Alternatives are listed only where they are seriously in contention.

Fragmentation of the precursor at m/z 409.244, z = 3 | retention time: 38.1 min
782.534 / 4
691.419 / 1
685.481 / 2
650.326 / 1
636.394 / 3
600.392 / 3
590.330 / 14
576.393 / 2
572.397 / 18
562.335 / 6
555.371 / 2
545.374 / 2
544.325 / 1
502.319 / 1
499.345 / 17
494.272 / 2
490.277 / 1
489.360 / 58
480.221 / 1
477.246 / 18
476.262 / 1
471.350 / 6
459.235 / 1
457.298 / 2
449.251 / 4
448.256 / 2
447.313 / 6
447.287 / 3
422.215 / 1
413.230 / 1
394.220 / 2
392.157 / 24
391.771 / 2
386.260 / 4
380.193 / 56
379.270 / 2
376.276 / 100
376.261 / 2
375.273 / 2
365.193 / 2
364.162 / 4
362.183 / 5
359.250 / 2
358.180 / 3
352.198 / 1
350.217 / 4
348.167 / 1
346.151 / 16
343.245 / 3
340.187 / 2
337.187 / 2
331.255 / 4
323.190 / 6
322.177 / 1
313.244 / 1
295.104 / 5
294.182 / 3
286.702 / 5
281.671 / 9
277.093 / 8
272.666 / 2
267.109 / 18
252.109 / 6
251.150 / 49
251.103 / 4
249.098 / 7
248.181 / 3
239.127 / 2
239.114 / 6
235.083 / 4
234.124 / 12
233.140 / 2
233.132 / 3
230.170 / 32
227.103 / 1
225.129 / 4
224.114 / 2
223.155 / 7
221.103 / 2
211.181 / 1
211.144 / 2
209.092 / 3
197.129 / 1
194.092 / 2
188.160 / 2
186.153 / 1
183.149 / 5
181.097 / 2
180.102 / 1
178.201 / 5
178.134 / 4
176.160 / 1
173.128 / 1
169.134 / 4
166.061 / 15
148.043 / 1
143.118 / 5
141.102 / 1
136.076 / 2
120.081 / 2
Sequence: IHEPIM(+15.99)LK(+229.16)
Match confidence: secure, 99%
Competing matches: none in contention
Monoisotopic mass: 1224.7103 Da
Share of listed intensity explained: 66%
Bonds covered: 6 of 7
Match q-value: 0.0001
From protein: Eukaryotic translation initiation factor 3 subunit A (Eif3a, P23116)
Protein positions: 46-53
Precursor neutral mass: 1224.710 Da
Peak labels: 183.149 [int PI-28]; 209.092 [int EP-18]; 211.144 [int PI]; 223.155 [a2]; 227.103 [int EP]; 230.170 [whole tag]; 233.140 [b2-18]; 239.114 [int HE-28]; 239.127 [b4(2+)]; 249.098 [int HE-18]; 251.150 [b2]; 267.109 [int HE]; 322.177 [int EPI-18]; 340.187 [int EPI]; 346.151 [int HEP-18]; 352.198 [a3]; 358.180 [int PIM(+15.99)]; 359.250 [y1-17]; 362.183 [b3-18]; 364.162 [int HEP]; 376.276 [y1]; 380.193 [b3]; 449.251 [a4]; 459.235 [b4-18]; 471.350 [y2-18]; 477.246 [b4]; 489.360 [y2]; 562.335 [a5]; 572.397 [y3-64]; 590.330 [b5]; 636.394 [y3]; 685.481 [y4-64]; 782.534 [y5-64]

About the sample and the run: Biological source: Mus musculus. Digestion was done with trypsin. The fragmentation method was HCD, and the measurements were made on Orbitrap Fusion Lumos.